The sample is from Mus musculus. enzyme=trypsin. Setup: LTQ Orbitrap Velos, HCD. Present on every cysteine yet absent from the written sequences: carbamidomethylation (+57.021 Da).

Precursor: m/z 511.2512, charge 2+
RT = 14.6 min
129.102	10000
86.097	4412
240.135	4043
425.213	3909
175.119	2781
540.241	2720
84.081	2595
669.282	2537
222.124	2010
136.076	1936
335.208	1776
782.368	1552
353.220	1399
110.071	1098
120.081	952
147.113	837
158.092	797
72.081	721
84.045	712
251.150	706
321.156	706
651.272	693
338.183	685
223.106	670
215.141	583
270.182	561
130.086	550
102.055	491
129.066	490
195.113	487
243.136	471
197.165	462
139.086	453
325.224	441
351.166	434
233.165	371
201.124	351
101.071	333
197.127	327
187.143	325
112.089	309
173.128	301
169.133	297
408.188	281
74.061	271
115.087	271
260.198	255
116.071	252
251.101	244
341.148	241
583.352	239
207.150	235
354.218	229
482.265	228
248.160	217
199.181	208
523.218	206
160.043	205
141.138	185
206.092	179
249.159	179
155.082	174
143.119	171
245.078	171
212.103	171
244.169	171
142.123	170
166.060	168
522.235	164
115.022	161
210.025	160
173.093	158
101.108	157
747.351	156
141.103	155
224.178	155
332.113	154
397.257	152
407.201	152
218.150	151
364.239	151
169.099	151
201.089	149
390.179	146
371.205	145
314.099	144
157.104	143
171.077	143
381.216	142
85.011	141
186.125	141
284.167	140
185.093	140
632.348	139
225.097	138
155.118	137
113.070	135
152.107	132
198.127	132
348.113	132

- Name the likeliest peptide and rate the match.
  1. (pyro)-QKLEDSYR	0.99

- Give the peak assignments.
    84.045 a1
  84.081 immonium K-NH3
  86.097 immonium L/I
  101.071 immonium Q
  101.108 immonium K
  102.055 immonium E
  136.076 immonium Y
  158.092 y1-NH3
  175.119 y1
  215.141 LE-CO internal
  222.124 b2-H2O
  223.106 b2-NH3
  240.135 b2
  243.136 LE internal
  245.078 ED internal
  251.101 SY internal
  321.156 y2-NH3
  325.224 a3
  335.208 b3-H2O
  338.183 y2
  353.220 b3
  407.201 y3-H2O
  408.188 y3-NH3
  425.213 y3
  482.265 b4
  522.235 y4-H2O
  523.218 y4-NH3
  540.241 y4
  651.272 y5-H2O
  669.282 y5
  782.368 y6

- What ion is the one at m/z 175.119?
  That peak, m/z 175.119, is y1: the last residue (R), charge 1+.

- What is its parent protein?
  Spectrin alpha chain, non-erythrocytic 1 (Sptan1, P16546), residues 38 to 45.

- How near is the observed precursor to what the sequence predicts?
  Theoretical m/z = 511.2511, thus error = +0.2 ppm.

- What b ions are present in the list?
  b2, b3 and b4.